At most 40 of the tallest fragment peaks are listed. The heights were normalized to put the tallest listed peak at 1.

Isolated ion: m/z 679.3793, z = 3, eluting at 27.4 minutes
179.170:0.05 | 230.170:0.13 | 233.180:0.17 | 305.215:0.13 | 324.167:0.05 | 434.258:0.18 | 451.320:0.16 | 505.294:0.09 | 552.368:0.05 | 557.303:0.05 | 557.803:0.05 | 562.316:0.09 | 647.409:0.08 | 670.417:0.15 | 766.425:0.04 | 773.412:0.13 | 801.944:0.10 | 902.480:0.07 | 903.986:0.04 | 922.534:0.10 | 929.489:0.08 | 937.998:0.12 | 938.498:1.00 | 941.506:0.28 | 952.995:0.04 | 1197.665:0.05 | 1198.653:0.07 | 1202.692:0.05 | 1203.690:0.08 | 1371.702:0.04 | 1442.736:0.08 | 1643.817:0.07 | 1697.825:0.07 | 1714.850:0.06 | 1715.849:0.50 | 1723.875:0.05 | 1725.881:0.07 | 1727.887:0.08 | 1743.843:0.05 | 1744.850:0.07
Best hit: (tmtpro)-EAGPNPSRPTSWK(tmtpro) via the M+1 peak
Posterior probability: 90%
Mods: a TMTpro tag on the N-terminus and a TMTpro tag on K13 | Theoretical neutral mass: 2034.1144 Da | Matched intensity: 20% | Backbone bonds with an ion: 6 of 12 | Order not fixed by the main ion series: P4-N5, P6-R8, P9-W12
Interpreted peaks: 305.215 (cleaved tag), 434.258 (b1), 451.320 (y1), 505.294 (b2), 557.303 (b8^2+), 557.803 (b8^2+ iso1), 562.316 (b3), 773.412 (b5), 922.534 (y5)

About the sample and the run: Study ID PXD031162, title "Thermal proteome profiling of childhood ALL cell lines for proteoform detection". The sample originates from Homo sapiens. Experimental condition: material: cells; health: childhood B cell precursor acute lymphoblastic leukemia; extract: soluble protein after heat treatment; fraction: 57. Protease: trypsin. The peptide ions were fragmented by HCD; the mass spectrometer was Q Exactive HF.